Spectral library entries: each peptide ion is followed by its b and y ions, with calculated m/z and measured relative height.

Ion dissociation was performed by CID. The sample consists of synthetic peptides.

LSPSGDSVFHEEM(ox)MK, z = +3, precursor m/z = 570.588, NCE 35
201.123, 6 b2
213.098, 1 y3 2+
277.619, 1 y4 2+
278.153, 1 y2
298.176, 1 b3
342.141, 1 y5 2+
385.208, 1 b4
410.670, 1 y6 2+
425.189, 1 y3
442.230, 1 b5
484.204, 1 y7 2+
514.246, 1 b10 2+
533.738, 2 y8 2+
554.231, 3 y4
557.257, 1 b6
577.254, 1 y9 2+
634.768, 1 y10 2+
643.288, 1 b12 2+
644.289, 1 b7
663.279, 3 y11 2+
683.274, 1 y5
706.795, 3 y12 2+
716.806, 1 b13 2+
743.357, 1 b8
755.321, 100 y13 2+
782.326, 1 b14 2+
798.837, 5 y14 2+
820.333, 1 y6
890.425, 1 b9
967.401, 1 y7
1027.484, 1 b10
1153.502, 1 y9

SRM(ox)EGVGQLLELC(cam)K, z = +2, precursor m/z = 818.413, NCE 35
244.140, 4 b2
307.143, 50 y2
367.169, 1 b7 2+
391.176, 5 b3
420.228, 64 y3
431.198, 2 b8 2+
452.252, 1 y7 2+
480.763, 1 y8 2+
487.740, 8 b9 2+
520.218, 28 b4
530.297, 6 y9 2+
544.282, 12 b10 2+
549.270, 56 y4
577.240, 20 b5
608.803, 22 b11 2+
662.354, 45 y5
665.345, 11 b12 2+
676.308, 36 b6
696.847, 8 y12 2+
733.330, 17 b7
745.361, 14 b13 2+
775.438, 58 y6
861.388, 30 b8
903.497, 8 y7
960.518, 57 y8
974.472, 49 b9
1059.587, 16 y9
1087.556, 68 b10
1116.608, 60 y10
1216.599, 100 b11
1245.651, 11 y11
1329.683, 75 b12
1392.686, 9 y12
1489.714, 19 b13

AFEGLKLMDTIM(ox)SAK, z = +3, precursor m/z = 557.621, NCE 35
218.150, 1 y2
219.113, 14 b2
283.154, 1 y5 2+
305.182, 2 y3
323.682, 1 b6 2+
333.678, 3 y6 2+
348.155, 5 b3
380.224, 1 b7 2+
391.192, 2 y7 2+
405.177, 2 b4
445.744, 3 b8 2+
452.217, 8 y4
456.712, 3 y8 2+
503.257, 6 b9 2+
513.254, 5 y9 2+
518.261, 5 b5
565.301, 5 y5
577.301, 8 y10 2+
610.323, 2 b11 2+
633.843, 6 y11 2+
646.356, 3 b6
662.354, 64 y12 2+
666.349, 5 y6
683.841, 2 b12 2+
726.875, 100 y13 2+
727.357, 95 b13 2+
759.440, 5 b7
781.376, 9 y7
800.410, 4 y14 2+
890.480, 3 b8
912.417, 1 y8
1005.507, 1 b9
1025.501, 1 y9
1106.555, 1 b10

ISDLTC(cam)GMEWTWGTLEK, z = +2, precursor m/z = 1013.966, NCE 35
389.239, 12 y3
429.234, 4 b4
490.287, 19 y4
510.761, 4 y8 2+
530.282, 2 b5
547.309, 35 y5
669.313, 5 y11 2+
690.313, 14 b6
733.388, 70 y6
747.334, 4 b7
799.853, 11 y13 2+
834.436, 79 y7
856.395, 15 y14 2+
878.375, 58 b8
913.908, 16 y15 2+
957.424, 16 y16 2+
1007.417, 5 b9
1020.515, 37 y8
1149.557, 64 y9
1294.544, 29 b11
1337.620, 100 y11
1480.624, 21 b12
1497.650, 49 y12
1537.645, 11 b13
1598.698, 52 y13

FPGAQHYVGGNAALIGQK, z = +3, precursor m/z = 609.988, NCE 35
245.128, 6 b2
275.171, 2 y2
302.150, 2 b3
315.203, 2 y6 2+
319.656, 3 b6 2+
332.193, 17 y3
350.721, 1 y7 2+
373.187, 2 b4
401.188, 32 b7 2+
407.743, 1 y8 2+
436.253, 1 y9 2+
445.277, 20 y4
450.722, 26 b8 2+
479.233, 8 b9 2+
501.246, 3 b5
507.743, 6 b10 2+
514.298, 5 y11 2+
558.361, 34 y5
564.765, 34 b11 2+
595.830, 10 y12 2+
600.283, 26 b12 2+
629.398, 55 y6
635.802, 34 b13 2+
638.305, 28 b6
664.359, 8 y13 2+
692.344, 23 b14 2+
700.435, 20 y7
728.389, 3 y14 2+
748.886, 9 b15 2+
763.907, 5 y15 2+
777.397, 5 b16 2+
792.418, 100 y16 2+
801.368, 13 b7
814.478, 13 y8
840.944, 41 y17 2+
841.426, 41 b17 2+
871.500, 14 y9
900.436, 7 b8
928.521, 76 y10
957.458, 3 b9
1014.479, 4 b10
1027.589, 16 y11
1128.522, 1 b11
1190.653, 2 y12
1199.559, 1 b12
1270.596, 1 b13
1327.712, 1 y13
1383.680, 1 b14
1455.770, 1 y14